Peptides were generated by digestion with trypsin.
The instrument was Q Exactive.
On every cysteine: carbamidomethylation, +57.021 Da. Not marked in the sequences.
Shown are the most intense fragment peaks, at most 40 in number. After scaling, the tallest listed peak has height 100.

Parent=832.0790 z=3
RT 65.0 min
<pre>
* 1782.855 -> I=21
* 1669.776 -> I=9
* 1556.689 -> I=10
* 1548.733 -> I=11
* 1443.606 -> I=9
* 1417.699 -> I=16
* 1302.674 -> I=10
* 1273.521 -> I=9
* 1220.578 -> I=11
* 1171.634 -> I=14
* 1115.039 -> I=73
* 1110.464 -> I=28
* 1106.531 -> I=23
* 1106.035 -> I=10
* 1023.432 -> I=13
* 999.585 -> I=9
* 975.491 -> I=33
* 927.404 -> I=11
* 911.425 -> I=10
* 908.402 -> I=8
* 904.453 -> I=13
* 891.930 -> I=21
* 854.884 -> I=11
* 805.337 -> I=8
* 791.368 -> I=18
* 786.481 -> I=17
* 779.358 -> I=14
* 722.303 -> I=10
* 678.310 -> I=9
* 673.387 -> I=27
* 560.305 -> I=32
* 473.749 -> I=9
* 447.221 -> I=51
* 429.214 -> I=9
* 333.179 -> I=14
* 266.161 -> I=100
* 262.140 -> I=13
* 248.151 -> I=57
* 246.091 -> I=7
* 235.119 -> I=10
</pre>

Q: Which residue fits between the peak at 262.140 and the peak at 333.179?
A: Observed difference: 71.039. Matching residue: alanine (A). Residue mass: 71.037.

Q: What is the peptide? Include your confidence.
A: HKPTFTPHMDMGDNVIIINADK
Confidence: near certain, 99%
Competing matches: none

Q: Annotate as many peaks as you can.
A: 235.119 [int. PH], 248.151 [b2-H2O], 262.140 [y2], 266.161 [b2], 333.179 [y3], 429.214 [y4-H2O], 447.221 [y4], 473.749 [b8 2+], 560.305 [y5], 673.387 [y6], 854.884 [b15 2+], 891.930 [y16 2+], 911.425 [b16 2+], 999.585 [y9], 1106.035 [y20-H2O 2+], 1106.531 [y20-NH3 2+], 1115.039 [y20 2+], 1171.634 [y11], 1302.674 [y12], 1417.699 [y13], 1548.733 [y14], 1782.855 [y16]

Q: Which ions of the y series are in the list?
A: y2, y3, y4, y5, y6, y9, y11, y12, y13, y14, y16 and y20.

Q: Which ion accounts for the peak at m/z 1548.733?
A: It is y14 at m/z 1548.733: the last 14 residues (MDMGDNVIIINADK), charge 1+.

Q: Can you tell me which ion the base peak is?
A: The peak at m/z 266.161 is the ion b2, which here means the first 2 residues (HK), charge 1+.